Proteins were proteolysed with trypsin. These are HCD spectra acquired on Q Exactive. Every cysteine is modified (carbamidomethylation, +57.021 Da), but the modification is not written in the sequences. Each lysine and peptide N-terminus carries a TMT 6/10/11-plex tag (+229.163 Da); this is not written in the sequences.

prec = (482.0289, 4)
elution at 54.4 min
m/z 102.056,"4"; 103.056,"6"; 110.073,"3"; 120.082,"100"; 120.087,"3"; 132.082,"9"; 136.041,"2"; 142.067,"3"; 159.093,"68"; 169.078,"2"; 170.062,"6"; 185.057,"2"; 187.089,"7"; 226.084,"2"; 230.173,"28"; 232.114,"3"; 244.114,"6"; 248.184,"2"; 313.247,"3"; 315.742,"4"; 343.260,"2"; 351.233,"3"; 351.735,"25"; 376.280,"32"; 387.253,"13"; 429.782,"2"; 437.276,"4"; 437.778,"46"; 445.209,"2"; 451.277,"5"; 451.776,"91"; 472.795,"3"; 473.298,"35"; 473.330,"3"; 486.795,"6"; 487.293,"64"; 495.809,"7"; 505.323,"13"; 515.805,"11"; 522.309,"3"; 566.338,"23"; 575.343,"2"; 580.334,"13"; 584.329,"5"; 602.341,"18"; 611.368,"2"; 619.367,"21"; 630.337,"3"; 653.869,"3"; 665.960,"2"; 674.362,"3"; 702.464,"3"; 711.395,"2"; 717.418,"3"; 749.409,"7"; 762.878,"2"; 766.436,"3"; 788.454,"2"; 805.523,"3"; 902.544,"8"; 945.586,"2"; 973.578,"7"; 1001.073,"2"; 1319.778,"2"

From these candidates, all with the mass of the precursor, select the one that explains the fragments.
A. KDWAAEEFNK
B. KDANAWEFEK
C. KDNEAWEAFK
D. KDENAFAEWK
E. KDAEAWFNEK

Option: E; peptide: KDAEAWFNEK. Tally of matched b and y ions: 6 for A, 5 for B, 3 for C, 3 for D and 13 for E.

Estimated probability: 0.99
Ions assigned: immonium F (120.082); b4 2+ (451.776); immonium W (159.093); b5 2+ (487.293); y1 (376.280); whole tag (230.173); b2 2+ (351.735); y3 (619.367); y3-NH3 (602.341); b6 2+ (580.334); y2 (505.323); b3 2+ (387.253); b4 (902.544); b5 (973.578); y4-NH3 (749.409); immonium E (102.056); b2 (702.464); b7 2+ (653.869); y4 (766.436); a5 (945.586)